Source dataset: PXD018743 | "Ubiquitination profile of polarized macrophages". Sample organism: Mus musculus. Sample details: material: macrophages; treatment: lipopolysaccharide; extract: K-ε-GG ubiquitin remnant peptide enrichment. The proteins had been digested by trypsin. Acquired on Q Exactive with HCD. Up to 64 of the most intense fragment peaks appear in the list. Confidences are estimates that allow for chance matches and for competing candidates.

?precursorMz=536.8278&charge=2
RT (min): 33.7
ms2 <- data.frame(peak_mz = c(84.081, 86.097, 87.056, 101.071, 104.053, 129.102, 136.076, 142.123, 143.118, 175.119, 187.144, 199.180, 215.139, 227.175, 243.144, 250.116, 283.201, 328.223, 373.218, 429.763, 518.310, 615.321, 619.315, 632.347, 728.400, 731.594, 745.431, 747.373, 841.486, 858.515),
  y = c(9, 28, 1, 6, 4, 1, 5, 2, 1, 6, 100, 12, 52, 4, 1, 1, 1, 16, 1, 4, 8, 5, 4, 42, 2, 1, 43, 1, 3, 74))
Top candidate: TILLNTK(gg)R
Assignment confidence: firm
Mods: a diglycine remnant of ubiquitin on K7 | Chemical formula: C46H85N15O14 | Calculated mass: 1071.6400 Da | Precursor error: +0.9 ppm | Cleavages seen: 5 of 7 | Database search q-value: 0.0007 | Order not fixed by the main ion series: T1-I2, T6-K7
Identified fragments: {"imm(L/I)": 86.097, "imm(N)": 87.056, "y1": 175.119, "a2": 187.144, "int. IL-CO": 199.180, "b2": 215.139, "int. IL": 227.175, "b3": 328.223, "y5++": 373.218, "y6++": 429.763, "y3": 518.310, "y4-NH3": 615.321, "y4": 632.347, "y5-NH3": 728.400, "y5": 745.431, "y6-NH3": 841.486, "y6": 858.515}